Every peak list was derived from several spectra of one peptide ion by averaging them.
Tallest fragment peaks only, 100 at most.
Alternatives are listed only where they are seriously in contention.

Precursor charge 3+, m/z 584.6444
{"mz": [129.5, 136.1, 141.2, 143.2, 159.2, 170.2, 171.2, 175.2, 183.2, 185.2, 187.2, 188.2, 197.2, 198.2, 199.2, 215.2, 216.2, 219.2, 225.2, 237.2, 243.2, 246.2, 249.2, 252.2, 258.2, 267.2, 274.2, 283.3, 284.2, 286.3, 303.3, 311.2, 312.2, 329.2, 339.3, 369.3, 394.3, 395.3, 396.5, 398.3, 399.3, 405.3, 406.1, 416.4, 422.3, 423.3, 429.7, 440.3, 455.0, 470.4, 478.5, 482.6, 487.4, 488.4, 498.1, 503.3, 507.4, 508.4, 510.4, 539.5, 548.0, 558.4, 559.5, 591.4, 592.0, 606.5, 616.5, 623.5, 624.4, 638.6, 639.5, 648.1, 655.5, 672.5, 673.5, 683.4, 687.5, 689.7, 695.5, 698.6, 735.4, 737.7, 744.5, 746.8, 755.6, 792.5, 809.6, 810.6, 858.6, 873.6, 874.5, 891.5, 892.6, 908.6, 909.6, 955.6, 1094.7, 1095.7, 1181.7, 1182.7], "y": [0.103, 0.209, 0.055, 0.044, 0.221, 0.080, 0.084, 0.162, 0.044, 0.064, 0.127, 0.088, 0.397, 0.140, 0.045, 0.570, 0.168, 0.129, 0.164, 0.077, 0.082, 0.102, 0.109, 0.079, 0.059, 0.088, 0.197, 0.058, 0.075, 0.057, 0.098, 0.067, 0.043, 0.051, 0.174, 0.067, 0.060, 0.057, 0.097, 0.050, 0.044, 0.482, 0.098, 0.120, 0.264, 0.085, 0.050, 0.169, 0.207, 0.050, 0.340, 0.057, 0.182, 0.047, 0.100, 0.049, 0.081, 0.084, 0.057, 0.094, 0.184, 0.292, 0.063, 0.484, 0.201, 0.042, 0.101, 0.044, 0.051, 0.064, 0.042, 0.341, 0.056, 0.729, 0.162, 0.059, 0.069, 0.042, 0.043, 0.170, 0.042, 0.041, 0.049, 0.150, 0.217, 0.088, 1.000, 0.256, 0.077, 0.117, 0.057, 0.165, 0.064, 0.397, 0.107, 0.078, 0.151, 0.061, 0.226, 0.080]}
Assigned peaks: 159.2 W immonium; 175.2 y1; 215.2 a2; 225.2 b2-H2O; 243.2 b2; 303.3 y2; 329.2 a3; 339.3 b3-H2O; 405.3 y7 2+; 416.4 y3; 440.3 b4-H2O; 455.0 y8 2+; 470.4 y4-NH3; 487.4 y4; 488.4 y4 isotope; 548.0 y9 2+; 558.4 y5; 559.5 y5 isotope; 591.4 y10 2+; 624.4 b11-H2O 2+; 648.1 y11 2+; 655.5 y6-NH3; 672.5 y6; 673.5 y6 isotope; 698.6 y12 2+; 755.6 y13 2+; 792.5 y7-NH3; 809.6 y7; 810.6 y7 isotope; 891.5 y8-NH3; 892.6 y8-NH3 isotope; 908.6 y8; 909.6 y8 isotope; 1094.7 y9; 1095.7 y9 isotope; 1181.7 y10; 1182.7 y10 isotope
Best match: ELNTLSWVHNAALQR
ID confidence: high, 99%
PTMs: none
Intensity explained: 58%
Bond coverage: 13 of 14

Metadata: The specimen is from Zea mays. Fragmentation was carried out by HCD. Low-resolution MS/MS; allow 0.5 m/z on fragment masses.